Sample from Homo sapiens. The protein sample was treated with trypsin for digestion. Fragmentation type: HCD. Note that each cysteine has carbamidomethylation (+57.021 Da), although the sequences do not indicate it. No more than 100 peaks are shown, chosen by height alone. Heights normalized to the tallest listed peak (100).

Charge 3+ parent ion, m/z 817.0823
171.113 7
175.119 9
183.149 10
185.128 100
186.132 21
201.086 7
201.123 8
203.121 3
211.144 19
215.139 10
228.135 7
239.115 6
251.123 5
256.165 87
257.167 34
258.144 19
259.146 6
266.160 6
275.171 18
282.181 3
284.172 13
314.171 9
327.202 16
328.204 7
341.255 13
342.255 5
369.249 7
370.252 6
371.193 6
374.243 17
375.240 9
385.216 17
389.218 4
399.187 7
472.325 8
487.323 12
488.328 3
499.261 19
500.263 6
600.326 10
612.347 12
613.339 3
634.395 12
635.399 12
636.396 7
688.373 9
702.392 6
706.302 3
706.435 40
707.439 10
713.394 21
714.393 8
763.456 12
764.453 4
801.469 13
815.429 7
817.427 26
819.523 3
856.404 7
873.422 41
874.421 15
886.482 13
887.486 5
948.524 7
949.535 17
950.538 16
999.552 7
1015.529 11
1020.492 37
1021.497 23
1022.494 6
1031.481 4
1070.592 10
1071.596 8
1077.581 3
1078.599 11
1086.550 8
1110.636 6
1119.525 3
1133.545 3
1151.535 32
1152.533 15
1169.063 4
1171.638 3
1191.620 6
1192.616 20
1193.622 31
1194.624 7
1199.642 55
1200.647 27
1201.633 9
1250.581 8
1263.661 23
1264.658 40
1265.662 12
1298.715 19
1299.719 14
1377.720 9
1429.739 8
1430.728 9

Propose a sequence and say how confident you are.
IAEAFRLPTAEVMFCTLNTHK (0.99)

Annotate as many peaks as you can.
185.128 b2; 186.132 b2 isotope; 266.160 y2-18; 284.172 y2; 314.171 b3; 385.216 y3; 399.187 int. PTAE; 499.261 y4; 500.263 y4 isotope; 600.326 b11^2+; 612.347 y5; 688.373 b6; 713.394 y6; 714.393 y6 isotope; 801.469 b7; 856.404 y7-17; 873.422 y7; 874.421 y7 isotope; 999.552 b9; 1020.492 y8; 1021.497 y8 isotope; 1022.494 y8 2nd isotope; 1070.592 b10; 1071.596 b10 isotope; 1151.535 y9; 1152.533 y9 isotope; 1171.638 a11; 1199.642 b11; 1200.647 b11 isotope; 1250.581 y10; 1298.715 b12; 1299.719 b12 isotope; 1429.739 b13